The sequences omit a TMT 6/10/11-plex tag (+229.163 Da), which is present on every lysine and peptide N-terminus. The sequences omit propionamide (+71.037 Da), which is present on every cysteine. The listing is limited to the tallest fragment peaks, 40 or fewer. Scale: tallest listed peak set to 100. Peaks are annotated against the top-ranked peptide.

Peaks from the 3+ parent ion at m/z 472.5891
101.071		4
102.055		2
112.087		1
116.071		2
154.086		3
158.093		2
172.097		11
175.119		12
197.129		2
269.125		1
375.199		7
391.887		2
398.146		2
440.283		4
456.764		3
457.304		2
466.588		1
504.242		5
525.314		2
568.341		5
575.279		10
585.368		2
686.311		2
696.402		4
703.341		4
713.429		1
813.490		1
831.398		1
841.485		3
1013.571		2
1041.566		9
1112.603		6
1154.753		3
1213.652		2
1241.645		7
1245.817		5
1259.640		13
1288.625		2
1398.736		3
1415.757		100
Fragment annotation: 101.071 imm(Q), 102.055 imm(E), 112.087 imm(R-NH3), 158.093 y1-NH3, 175.119 y1, 375.199 y3, 440.283 b2-NH3, 456.764 b6++, 466.588 p-H2O+++, 504.242 y4, 568.341 b3-NH3, 575.279 y5, 585.368 b3, 686.311 y6-NH3, 696.402 b4-NH3, 703.341 y6, 713.429 b4, 813.490 a5, 831.398 y7, 841.485 b5, 1013.571 a7, 1041.566 b7, 1112.603 b8, 1213.652 a9, 1241.645 b9, 1415.757 p
Suggested sequence: RAQQQAEAER 99%
Modifications: only the fixed ones
Calculated mass: 1414.7480 Da
Error: -1.8 ppm
Share of listed intensity explained: 80%
Backbone bonds with an ion: 7 of 9
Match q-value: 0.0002
Species: Mus musculus

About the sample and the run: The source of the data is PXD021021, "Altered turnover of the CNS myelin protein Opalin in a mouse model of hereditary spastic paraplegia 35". The sample originates from Mus musculus. Sample conditions: material: brain myelin; mixed conditions: wild type and FA2H knockout at 6, 13 and 17 months. The peptides come from proteins digested with trypsin. Instrument of acquisition: LTQ Orbitrap Velos. Fragment peaks have been charge-reduced to 1+ wherever their charge could be determined.